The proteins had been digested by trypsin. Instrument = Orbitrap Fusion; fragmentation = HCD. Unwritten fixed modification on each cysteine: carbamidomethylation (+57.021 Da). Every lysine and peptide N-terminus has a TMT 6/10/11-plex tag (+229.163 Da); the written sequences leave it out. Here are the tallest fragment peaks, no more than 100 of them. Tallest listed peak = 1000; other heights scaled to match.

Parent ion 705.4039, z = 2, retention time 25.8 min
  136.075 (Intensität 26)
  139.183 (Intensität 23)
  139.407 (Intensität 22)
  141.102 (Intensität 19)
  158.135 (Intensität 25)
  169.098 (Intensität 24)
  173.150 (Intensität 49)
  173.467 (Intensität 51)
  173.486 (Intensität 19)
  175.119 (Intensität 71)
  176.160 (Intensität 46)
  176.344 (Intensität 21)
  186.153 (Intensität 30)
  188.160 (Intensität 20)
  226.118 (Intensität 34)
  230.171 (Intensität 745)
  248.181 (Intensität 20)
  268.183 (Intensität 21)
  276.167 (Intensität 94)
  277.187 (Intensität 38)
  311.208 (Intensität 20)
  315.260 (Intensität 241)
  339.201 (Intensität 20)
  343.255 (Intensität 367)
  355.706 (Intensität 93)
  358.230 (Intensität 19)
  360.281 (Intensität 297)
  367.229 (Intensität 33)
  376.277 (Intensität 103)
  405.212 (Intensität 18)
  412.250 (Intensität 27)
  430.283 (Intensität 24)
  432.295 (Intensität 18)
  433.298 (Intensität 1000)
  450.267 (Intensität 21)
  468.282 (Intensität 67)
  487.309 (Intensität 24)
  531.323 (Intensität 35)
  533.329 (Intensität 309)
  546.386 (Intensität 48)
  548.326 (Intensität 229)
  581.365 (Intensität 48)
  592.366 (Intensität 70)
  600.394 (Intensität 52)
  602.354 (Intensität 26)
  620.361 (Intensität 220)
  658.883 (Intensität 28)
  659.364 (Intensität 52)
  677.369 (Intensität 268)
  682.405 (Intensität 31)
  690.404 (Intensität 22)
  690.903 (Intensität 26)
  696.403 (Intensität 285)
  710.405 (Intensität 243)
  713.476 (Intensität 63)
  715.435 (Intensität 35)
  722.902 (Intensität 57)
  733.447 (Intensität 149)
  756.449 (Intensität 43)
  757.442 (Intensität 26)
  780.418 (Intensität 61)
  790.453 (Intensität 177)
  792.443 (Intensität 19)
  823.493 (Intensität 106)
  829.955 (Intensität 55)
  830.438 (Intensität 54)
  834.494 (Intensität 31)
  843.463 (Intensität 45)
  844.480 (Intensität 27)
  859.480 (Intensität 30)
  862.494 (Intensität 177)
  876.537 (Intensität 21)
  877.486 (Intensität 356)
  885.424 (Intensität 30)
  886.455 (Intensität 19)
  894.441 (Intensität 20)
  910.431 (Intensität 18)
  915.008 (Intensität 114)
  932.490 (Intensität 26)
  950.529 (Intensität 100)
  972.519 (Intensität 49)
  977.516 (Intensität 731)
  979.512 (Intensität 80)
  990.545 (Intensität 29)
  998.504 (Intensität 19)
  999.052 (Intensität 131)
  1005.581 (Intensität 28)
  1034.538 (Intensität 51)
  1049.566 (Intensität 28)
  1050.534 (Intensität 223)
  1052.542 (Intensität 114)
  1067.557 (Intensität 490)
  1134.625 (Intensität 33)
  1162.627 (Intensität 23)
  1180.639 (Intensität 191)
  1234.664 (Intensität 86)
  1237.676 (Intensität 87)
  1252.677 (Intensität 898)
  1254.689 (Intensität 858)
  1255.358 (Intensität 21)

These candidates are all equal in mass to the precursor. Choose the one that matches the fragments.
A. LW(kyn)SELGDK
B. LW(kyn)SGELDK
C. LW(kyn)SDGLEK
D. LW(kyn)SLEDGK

The answer is LW(kyn)SLEDGK, option D. The number of matched b and y ions is 10 for A, 9 for B, 8 for C and 14 for D.

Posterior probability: 0.90
Identified fragments:
230.171  whole tag
315.260  a1
343.255  b1
376.277  y1
433.298  y2
533.329  b2
548.326  y3
592.366  a3
602.354  b3-H2O
620.361  b3
659.364  y4-H2O
677.369  y4
696.403  prec-H2O(2+)
715.435  b4-H2O
733.447  b4
790.453  y5
834.494  a5
844.480  b5-H2O
859.480  y6-H2O
862.494  b5
877.486  y6
977.516  b6
1034.538  b7
1050.534  y7-NH3
1067.557  y7